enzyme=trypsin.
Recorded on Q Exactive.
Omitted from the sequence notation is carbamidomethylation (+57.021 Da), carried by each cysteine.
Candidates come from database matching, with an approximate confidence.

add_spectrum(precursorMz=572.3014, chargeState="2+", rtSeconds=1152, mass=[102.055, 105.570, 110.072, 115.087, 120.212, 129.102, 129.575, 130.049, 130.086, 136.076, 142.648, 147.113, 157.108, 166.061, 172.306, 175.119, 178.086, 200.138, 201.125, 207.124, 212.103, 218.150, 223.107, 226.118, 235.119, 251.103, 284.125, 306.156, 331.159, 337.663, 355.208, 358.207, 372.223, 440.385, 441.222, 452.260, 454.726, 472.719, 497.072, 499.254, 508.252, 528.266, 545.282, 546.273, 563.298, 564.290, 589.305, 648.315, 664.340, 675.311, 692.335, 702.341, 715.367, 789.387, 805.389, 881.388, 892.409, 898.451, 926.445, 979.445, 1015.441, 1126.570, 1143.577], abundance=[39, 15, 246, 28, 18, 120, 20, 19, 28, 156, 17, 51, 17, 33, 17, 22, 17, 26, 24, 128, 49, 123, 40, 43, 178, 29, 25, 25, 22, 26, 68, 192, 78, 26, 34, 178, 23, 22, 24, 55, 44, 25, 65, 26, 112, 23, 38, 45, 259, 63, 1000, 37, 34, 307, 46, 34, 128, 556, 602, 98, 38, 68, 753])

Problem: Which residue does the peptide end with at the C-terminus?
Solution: K, that is, lysine.

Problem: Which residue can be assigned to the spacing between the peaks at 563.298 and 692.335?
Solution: Measured gap 129.037 versus residue mass 129.043: a match to glutamate (E).

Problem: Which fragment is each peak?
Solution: 102.055 -> immonium E | 110.072 -> immonium H | 129.102 -> y1-18 | 130.086 -> y1-17 | 136.076 -> immonium Y | 147.113 -> y1 | 200.138 -> y2-18 | 201.125 -> y2-17 | 207.124 -> internal PH-28 | 218.150 -> y2 | 235.119 -> internal PH | 306.156 -> internal PHA | 337.663 -> b6-18^2 | 355.208 -> y3 | 452.260 -> y4 | 454.726 -> b8-18^2 | 545.282 -> b5-18 | 563.298 -> b5 | 664.340 -> y6-18 | 675.311 -> b6-17 | 692.335 -> b6 | 789.387 -> b7 | 898.451 -> a8 | 926.445 -> b8

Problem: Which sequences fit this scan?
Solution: {"RAYATEPHAK": "98%"}